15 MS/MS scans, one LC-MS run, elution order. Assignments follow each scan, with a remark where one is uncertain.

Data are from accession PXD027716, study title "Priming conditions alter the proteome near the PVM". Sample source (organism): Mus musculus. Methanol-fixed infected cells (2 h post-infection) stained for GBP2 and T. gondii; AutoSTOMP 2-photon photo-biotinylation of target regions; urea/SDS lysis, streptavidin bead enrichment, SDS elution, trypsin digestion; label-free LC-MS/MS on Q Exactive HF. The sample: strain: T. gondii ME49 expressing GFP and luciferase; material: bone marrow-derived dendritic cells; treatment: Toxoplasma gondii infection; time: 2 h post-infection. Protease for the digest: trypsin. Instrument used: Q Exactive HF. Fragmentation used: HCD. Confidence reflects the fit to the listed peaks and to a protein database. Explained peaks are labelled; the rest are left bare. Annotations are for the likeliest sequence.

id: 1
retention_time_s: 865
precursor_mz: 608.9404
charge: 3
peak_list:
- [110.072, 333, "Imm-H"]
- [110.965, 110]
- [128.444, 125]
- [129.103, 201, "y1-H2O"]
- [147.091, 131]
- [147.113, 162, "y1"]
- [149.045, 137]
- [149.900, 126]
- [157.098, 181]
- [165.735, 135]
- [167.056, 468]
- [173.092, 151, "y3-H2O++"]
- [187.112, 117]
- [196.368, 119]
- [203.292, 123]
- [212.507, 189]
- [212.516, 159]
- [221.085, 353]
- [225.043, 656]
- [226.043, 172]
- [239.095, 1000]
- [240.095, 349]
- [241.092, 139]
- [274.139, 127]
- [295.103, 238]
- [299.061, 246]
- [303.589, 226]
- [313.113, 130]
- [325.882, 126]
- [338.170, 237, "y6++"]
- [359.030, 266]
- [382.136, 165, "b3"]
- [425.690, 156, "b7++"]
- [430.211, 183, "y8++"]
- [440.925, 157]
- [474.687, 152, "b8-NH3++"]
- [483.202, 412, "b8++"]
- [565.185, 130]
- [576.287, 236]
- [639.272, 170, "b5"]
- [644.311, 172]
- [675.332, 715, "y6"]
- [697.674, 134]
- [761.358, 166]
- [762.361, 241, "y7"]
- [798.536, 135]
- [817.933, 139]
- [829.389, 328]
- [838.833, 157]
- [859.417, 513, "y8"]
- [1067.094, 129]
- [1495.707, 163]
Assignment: DEHKEPNDPSPQSESK with an M+1 precursor [strong, 90%]
Molecular formula: C74H114N22O32; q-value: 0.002

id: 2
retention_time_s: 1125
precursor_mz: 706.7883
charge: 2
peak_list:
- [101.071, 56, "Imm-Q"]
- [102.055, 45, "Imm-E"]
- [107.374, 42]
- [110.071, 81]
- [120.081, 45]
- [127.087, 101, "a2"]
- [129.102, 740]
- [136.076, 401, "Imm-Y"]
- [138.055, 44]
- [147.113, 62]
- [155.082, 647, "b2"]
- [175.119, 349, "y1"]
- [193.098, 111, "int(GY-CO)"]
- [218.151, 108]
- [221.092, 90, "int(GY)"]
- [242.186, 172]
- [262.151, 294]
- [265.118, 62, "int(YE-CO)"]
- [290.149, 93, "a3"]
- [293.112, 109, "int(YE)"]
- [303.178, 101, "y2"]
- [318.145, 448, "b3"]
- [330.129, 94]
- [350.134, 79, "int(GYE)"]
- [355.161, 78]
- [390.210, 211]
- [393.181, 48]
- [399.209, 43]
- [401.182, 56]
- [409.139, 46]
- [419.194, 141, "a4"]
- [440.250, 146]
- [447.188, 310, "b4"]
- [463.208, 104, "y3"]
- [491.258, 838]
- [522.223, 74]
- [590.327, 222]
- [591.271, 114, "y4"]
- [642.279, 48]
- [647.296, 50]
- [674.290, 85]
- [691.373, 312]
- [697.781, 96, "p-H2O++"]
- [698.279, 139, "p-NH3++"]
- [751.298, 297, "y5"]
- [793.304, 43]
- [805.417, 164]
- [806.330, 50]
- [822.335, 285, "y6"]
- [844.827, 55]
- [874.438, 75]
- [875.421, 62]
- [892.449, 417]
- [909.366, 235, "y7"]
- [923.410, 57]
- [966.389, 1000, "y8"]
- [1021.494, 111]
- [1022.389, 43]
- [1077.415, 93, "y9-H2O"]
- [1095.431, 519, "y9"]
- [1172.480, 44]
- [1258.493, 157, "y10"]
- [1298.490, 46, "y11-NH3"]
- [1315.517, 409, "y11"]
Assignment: PGYEGSAC[Carbamidomethyl]QC[Carbamidomethyl]QR [very strong, 99%]
Molecular formula: C55H85N19O21S2; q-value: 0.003

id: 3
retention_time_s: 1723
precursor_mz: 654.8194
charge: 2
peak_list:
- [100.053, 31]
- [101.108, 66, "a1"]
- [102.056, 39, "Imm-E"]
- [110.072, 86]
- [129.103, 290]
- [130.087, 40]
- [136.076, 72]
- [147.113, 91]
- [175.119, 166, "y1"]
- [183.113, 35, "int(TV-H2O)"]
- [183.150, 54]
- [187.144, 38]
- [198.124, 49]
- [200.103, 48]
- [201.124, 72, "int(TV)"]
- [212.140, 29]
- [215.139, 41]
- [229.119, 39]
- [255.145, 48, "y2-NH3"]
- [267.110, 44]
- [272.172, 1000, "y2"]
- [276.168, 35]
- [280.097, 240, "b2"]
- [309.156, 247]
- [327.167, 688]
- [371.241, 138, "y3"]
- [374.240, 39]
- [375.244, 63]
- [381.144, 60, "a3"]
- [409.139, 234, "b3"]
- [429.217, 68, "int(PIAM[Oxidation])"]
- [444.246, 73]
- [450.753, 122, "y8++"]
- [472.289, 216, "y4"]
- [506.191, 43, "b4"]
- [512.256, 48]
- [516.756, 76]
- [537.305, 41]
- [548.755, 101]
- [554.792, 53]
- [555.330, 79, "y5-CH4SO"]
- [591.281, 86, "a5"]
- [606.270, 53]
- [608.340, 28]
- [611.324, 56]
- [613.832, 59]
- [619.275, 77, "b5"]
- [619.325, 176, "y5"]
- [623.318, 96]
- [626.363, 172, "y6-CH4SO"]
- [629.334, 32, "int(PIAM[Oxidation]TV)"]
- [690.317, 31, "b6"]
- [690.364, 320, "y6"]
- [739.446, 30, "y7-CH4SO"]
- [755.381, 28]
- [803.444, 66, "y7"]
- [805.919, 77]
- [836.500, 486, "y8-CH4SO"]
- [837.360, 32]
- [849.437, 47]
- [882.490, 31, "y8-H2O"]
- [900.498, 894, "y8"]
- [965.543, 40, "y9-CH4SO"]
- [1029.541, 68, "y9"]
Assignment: KC[Trioxidation]EPIAM[Oxidation]TVPR [strong, 90%]
Molecular formula: C53H93N15O19S2; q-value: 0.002

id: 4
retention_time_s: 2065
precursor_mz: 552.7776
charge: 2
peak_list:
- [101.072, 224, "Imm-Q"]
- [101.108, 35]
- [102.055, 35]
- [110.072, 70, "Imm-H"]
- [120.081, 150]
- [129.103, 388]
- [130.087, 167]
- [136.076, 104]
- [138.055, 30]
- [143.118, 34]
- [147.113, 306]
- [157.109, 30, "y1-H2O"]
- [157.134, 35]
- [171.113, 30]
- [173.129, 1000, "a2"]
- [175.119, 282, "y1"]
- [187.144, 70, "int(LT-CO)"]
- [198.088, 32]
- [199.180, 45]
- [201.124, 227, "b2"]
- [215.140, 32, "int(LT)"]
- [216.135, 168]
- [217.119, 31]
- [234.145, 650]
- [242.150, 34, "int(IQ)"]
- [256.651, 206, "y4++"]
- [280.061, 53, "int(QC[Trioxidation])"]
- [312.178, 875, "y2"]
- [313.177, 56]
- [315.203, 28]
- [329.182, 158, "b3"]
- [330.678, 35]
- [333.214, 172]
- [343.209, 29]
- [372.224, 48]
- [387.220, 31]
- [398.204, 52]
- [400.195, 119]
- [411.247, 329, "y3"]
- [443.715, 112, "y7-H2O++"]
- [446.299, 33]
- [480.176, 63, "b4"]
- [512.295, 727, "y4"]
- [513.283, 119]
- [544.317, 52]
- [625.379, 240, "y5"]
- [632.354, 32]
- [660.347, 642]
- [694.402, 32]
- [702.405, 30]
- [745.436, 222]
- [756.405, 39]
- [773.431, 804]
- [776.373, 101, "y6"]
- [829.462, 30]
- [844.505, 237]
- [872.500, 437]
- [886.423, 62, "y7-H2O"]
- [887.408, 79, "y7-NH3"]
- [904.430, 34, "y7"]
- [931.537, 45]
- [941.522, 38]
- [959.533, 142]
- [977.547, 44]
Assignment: SIQC[Trioxidation]LTVHR [strong, 90%]
Molecular formula: C44H77N15O16S; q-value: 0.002

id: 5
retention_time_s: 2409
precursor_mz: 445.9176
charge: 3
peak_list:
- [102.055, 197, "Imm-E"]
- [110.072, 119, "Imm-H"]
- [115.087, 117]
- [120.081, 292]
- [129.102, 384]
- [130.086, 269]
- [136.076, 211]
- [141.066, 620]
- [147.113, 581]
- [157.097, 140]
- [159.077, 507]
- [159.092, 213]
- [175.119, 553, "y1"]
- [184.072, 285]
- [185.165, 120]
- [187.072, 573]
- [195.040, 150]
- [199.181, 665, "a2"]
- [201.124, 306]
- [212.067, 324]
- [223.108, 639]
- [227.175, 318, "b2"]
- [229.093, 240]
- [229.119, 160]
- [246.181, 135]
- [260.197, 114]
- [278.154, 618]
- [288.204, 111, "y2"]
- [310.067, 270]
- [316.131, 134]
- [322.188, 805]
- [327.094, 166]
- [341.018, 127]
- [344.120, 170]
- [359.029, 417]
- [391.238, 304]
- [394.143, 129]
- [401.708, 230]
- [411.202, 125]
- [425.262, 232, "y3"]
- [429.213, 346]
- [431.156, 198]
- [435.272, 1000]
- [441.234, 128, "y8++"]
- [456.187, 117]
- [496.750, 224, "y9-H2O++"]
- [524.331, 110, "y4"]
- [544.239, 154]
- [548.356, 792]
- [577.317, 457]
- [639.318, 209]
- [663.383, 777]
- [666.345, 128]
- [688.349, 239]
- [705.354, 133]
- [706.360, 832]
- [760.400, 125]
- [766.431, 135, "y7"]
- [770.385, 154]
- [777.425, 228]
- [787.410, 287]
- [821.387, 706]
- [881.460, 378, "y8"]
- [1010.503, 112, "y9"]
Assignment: LLVEN[Deamidated]GANVHIR [strong, 95%]
Molecular formula: C58H98N18O18; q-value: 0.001

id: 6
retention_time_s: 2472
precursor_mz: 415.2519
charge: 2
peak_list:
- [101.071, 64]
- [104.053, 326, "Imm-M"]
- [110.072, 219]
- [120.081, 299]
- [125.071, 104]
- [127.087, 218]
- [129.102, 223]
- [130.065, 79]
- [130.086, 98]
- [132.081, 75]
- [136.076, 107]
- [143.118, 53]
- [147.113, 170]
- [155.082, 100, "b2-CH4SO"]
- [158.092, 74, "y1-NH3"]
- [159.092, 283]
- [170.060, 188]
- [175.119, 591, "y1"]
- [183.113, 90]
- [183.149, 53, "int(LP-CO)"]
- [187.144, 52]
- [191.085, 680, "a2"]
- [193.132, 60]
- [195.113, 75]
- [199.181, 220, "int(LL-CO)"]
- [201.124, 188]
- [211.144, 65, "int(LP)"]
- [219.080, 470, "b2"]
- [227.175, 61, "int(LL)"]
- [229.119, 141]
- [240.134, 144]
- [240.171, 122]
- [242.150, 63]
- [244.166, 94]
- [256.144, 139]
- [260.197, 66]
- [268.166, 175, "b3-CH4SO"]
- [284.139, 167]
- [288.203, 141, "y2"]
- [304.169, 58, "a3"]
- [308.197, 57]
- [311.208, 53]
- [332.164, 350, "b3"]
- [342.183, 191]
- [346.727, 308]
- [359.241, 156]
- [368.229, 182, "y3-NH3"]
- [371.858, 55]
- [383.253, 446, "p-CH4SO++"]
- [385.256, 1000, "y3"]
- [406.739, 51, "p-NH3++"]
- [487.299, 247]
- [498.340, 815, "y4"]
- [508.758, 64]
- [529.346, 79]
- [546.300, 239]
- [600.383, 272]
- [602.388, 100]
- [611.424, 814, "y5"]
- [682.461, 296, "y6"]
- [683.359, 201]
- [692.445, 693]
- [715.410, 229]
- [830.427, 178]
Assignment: M[Oxidation]ALLPLR [very strong, 99%]
Molecular formula: C37H68N10O9S; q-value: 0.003

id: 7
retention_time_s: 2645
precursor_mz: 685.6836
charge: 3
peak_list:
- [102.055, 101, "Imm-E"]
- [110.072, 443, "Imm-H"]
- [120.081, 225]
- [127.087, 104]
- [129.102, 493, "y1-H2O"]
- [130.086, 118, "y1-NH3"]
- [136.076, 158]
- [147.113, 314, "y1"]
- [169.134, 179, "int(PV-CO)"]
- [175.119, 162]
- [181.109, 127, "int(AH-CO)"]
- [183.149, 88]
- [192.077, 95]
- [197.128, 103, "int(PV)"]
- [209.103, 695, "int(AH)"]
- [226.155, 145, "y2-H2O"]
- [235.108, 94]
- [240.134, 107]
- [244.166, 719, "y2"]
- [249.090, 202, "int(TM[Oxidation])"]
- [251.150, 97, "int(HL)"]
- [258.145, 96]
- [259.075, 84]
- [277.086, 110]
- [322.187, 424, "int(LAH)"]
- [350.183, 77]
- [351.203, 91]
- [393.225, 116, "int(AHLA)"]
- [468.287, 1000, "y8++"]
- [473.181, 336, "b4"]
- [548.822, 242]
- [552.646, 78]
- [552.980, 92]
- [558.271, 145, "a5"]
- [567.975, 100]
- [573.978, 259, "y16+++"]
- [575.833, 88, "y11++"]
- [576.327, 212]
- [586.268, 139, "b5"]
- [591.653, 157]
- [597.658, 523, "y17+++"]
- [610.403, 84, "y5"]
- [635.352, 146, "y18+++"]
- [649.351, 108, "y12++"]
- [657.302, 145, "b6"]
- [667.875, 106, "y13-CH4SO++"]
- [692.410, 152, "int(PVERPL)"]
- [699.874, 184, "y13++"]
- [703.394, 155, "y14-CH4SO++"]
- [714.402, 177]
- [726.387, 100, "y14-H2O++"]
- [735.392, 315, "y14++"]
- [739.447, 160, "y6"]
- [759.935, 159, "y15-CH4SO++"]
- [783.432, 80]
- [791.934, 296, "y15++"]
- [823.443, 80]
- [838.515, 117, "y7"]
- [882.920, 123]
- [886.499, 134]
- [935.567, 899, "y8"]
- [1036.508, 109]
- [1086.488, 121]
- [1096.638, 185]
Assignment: C[Trioxidation]LAHLATM[Oxidation]GGTPVERPLPK [strong, 85%] / anything else [very weak, 15%]
Molecular formula: C87H147N25O28S2; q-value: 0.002

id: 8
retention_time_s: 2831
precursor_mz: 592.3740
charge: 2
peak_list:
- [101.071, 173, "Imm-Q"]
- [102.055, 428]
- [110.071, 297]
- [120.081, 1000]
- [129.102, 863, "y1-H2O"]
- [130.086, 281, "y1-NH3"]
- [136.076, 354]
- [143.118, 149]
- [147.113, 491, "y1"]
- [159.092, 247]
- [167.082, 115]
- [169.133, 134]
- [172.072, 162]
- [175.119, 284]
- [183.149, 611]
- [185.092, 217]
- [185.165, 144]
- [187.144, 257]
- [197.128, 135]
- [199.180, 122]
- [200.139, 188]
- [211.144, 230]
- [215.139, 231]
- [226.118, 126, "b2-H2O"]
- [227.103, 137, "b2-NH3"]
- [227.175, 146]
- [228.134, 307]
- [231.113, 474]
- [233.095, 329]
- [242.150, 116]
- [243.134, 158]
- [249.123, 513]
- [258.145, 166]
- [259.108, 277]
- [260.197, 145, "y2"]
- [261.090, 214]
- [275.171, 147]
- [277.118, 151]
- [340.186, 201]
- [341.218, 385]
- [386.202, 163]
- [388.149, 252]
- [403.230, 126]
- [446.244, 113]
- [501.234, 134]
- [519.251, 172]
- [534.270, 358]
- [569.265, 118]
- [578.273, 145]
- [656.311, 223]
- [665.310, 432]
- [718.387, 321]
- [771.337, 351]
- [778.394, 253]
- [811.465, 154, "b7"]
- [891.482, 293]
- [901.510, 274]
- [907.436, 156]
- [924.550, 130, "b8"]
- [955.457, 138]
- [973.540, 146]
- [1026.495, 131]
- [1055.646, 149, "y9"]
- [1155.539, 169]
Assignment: KDQLIVNLLK [moderate, 75%] / anything else [very weak, 25%]

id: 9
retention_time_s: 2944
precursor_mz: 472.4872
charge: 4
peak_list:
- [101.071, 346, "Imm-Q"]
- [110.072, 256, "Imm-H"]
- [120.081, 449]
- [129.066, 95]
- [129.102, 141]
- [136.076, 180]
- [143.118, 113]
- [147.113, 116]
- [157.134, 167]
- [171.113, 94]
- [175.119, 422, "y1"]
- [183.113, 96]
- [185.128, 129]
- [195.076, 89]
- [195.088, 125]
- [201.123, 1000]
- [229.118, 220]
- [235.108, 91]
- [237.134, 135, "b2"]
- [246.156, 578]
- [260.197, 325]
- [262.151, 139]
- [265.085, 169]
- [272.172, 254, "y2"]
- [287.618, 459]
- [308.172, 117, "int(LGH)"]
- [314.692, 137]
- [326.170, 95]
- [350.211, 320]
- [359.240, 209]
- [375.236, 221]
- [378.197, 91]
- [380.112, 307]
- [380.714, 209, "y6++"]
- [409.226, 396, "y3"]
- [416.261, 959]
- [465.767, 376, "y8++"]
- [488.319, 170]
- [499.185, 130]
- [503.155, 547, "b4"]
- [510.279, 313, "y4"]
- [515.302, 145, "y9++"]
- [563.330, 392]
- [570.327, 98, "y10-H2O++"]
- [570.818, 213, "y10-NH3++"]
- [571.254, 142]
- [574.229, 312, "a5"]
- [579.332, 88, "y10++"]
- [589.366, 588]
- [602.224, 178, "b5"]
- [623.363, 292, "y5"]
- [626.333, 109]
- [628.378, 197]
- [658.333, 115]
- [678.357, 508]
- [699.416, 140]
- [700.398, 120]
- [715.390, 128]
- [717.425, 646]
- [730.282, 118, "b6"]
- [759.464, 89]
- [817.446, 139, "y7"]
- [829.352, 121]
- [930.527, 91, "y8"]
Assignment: VHC[Trioxidation]DVQQVLGHLTHPR [strong, 90%]
Molecular formula: C79H127N27O25S; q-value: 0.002

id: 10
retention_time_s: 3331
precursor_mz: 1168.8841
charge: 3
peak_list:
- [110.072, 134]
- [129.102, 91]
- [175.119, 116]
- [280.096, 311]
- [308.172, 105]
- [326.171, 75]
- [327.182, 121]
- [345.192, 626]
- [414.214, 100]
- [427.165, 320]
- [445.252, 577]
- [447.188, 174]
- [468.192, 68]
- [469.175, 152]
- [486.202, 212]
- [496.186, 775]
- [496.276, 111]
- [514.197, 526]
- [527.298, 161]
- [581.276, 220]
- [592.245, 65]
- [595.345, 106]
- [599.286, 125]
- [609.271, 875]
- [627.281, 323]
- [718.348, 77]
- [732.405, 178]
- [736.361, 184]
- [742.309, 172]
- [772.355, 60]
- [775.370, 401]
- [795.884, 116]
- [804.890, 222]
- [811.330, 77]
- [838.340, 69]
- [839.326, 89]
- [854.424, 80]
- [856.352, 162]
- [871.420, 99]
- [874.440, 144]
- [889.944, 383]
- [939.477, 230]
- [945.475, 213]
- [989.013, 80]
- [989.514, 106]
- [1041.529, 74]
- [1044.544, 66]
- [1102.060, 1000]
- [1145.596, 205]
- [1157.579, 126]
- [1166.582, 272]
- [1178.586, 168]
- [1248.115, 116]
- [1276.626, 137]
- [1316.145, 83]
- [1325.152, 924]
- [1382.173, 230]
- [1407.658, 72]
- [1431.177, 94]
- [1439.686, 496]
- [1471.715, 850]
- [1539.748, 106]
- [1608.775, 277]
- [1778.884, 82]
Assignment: no reliable match

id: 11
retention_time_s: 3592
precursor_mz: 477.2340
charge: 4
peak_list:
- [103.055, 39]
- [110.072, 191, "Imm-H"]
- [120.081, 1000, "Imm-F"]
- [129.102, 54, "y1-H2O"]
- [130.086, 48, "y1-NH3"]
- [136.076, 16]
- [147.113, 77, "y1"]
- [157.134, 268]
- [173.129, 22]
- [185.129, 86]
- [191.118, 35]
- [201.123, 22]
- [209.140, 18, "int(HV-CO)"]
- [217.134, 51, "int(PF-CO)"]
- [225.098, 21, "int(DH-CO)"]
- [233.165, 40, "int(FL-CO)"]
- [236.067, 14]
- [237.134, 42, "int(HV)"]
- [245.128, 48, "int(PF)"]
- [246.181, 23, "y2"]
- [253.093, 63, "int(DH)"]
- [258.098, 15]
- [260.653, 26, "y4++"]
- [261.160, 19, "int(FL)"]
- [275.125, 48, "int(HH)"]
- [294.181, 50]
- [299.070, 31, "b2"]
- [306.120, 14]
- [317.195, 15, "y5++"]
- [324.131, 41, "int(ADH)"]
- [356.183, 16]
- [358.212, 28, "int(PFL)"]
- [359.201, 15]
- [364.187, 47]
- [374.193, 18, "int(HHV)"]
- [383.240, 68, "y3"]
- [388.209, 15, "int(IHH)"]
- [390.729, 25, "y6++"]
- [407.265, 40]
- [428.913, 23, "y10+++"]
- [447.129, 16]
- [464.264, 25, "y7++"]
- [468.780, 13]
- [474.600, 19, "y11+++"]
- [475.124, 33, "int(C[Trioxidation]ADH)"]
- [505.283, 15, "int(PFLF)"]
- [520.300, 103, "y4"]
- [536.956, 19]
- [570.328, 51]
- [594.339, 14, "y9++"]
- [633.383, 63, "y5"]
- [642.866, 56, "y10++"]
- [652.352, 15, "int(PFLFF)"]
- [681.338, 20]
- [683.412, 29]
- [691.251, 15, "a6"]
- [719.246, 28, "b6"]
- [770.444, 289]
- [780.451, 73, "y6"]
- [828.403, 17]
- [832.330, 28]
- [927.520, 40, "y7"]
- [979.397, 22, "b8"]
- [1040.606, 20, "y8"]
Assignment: FC[Trioxidation]ADHPFLFFIHHVK [strong, 90%]
Molecular formula: C92H124N22O21S; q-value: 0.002

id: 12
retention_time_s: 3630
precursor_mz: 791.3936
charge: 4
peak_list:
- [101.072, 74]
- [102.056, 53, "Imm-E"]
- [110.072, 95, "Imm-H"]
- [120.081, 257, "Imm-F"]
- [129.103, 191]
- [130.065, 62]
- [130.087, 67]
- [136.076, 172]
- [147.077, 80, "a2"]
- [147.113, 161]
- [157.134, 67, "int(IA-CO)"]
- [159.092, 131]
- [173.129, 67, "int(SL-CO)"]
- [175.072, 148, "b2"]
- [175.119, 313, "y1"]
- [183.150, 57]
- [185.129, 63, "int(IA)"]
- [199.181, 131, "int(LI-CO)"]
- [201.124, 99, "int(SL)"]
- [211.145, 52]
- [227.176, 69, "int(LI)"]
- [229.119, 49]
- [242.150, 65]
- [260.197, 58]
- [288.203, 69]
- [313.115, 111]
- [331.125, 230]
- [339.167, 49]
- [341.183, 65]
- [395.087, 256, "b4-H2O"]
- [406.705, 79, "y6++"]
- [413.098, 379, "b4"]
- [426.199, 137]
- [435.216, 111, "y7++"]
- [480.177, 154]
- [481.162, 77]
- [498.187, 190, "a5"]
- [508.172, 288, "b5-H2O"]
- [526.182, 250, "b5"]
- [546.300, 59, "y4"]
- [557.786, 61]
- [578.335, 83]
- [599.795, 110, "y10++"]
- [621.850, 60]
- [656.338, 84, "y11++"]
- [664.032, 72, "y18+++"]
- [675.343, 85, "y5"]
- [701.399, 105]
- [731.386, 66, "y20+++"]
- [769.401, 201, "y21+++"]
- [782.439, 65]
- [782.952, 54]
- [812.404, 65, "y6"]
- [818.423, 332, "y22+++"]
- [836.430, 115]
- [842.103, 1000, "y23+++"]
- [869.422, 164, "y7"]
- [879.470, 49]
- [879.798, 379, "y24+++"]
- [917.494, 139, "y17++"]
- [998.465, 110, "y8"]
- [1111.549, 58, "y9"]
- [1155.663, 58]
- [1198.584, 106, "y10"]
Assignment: SSC[Trioxidation]SLIAFNSDRPGVLGVISLEGHEENKR [strong, 90%]
Molecular formula: C132H216N40O48S; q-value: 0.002

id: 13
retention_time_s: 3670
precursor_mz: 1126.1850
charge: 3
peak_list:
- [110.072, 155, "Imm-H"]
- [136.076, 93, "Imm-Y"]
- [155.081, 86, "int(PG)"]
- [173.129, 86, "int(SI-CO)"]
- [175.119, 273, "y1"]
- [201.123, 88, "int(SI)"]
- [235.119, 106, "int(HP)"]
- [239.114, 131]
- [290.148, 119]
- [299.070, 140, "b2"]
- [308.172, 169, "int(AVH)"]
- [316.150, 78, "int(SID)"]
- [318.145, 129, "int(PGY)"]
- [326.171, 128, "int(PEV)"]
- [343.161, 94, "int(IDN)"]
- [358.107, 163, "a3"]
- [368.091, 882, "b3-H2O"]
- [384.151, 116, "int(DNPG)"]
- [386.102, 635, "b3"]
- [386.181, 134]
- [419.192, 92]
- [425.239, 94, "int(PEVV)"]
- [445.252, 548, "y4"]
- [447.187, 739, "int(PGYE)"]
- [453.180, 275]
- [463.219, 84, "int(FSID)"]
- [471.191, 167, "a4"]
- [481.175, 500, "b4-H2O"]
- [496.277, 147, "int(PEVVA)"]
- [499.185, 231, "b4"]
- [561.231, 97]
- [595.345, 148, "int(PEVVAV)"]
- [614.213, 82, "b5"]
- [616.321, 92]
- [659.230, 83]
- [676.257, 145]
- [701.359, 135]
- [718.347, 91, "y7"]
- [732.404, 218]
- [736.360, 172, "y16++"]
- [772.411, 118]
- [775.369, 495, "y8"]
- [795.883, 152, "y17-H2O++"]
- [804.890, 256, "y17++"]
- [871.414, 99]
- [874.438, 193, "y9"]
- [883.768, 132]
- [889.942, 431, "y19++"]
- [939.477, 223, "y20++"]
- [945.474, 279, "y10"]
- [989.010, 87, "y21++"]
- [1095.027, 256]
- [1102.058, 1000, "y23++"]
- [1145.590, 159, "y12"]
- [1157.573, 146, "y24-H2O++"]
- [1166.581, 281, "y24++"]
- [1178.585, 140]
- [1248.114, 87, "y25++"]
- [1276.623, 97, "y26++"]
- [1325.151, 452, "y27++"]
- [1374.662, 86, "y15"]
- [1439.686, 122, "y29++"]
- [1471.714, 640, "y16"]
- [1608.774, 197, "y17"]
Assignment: C[Trioxidation]FSIDNPGYEPEVVAVHPGGDTVAVGGTDGNVR [strong, 85%] / anything else [very weak, 15%]
Molecular formula: C143H218N40O53S; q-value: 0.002

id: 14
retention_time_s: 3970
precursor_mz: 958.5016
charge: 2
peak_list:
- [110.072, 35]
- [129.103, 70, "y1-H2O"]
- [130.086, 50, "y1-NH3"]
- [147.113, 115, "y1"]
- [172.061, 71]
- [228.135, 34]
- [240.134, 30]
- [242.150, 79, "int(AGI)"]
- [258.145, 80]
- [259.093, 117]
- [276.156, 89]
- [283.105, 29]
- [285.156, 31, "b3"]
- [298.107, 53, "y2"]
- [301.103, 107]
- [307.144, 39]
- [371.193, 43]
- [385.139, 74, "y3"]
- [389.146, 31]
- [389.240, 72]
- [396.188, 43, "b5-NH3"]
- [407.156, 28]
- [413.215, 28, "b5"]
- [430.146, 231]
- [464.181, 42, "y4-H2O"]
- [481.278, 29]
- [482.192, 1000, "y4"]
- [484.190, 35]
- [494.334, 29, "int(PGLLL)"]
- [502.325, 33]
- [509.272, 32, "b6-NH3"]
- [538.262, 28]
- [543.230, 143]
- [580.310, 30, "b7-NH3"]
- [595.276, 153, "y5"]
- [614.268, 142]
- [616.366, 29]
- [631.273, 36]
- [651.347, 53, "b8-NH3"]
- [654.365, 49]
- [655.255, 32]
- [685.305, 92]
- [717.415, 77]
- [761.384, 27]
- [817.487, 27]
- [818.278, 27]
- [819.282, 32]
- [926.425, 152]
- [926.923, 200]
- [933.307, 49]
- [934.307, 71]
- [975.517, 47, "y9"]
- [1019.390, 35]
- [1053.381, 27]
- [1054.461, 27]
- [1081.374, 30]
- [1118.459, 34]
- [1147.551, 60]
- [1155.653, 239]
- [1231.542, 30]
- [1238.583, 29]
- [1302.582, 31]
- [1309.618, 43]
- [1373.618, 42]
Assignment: LGNAGIAALC[Carbamidomethyl]PGLLLPSC[Trioxidation]K [very weak, 30%] / anything else [moderate, 70%]

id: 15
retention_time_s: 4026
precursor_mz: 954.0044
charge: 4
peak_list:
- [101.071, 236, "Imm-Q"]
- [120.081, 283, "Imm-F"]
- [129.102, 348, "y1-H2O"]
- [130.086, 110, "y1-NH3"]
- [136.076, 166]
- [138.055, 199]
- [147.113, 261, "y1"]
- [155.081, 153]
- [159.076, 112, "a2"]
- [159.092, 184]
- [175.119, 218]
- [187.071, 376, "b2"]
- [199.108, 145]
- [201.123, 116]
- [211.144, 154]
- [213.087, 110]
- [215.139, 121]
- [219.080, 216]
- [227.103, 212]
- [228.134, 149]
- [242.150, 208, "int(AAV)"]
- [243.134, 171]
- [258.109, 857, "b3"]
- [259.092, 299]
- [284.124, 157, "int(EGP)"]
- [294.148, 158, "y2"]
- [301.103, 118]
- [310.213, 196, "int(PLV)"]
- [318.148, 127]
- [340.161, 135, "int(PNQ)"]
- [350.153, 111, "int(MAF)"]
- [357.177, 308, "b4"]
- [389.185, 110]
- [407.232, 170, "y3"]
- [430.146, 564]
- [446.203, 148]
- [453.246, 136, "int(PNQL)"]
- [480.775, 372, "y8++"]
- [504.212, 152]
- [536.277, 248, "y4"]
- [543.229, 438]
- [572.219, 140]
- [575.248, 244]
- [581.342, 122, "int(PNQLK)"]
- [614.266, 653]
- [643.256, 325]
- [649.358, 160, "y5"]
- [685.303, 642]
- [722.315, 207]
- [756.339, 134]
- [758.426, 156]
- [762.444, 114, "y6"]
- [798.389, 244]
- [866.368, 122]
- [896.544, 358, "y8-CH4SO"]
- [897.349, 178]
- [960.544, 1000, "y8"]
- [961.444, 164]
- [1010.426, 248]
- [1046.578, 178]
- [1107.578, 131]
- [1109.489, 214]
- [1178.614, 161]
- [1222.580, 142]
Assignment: DAAVMAFGSILEGPEPNQLKPLVIQAM[Dioxidation]PTLIELM[Oxidation]K [weak, 40%] / anything else [weak, 60%]